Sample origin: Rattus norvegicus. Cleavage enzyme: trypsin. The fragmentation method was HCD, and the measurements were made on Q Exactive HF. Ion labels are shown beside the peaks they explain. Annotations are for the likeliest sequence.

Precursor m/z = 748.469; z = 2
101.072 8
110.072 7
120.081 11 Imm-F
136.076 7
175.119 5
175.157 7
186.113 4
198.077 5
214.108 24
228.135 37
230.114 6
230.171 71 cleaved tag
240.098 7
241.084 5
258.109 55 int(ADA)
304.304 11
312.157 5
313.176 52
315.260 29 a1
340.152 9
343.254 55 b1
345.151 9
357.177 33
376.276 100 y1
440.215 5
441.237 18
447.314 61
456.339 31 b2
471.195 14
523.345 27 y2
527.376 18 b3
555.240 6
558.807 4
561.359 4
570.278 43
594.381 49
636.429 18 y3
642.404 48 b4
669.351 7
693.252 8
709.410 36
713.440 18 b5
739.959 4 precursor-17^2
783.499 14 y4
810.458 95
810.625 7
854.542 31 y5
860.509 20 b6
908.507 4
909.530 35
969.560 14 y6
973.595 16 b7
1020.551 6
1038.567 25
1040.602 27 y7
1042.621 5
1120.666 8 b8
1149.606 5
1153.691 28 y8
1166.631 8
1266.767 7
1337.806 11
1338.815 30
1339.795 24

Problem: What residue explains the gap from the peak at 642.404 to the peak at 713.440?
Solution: Difference 71.036, in line with alanine (A) (residue mass 71.037).

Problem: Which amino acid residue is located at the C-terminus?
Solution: Lysine, symbol K.

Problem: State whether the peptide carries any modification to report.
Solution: Yes. Mods: a TMT 6/10/11-plex tag on the N-terminus and a TMT 6/10/11-plex tag on K9.

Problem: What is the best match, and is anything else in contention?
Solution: [TMT6plex]-IIADAFLFK[TMT6plex]
Estimated confidence: firm, 99%

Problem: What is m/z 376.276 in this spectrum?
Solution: The m/z 376.276 peak is y1, meaning the last residue (K), charge 1+.

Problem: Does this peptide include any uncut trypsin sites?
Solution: Missed cleavages: none.

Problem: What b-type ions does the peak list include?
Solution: b1, b2, b3, b4, b5, b6, b7 and b8.

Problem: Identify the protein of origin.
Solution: Isopentenyl-diphosphate Delta-isomerase 1 (Idi1, O35760), residues 199 to 207.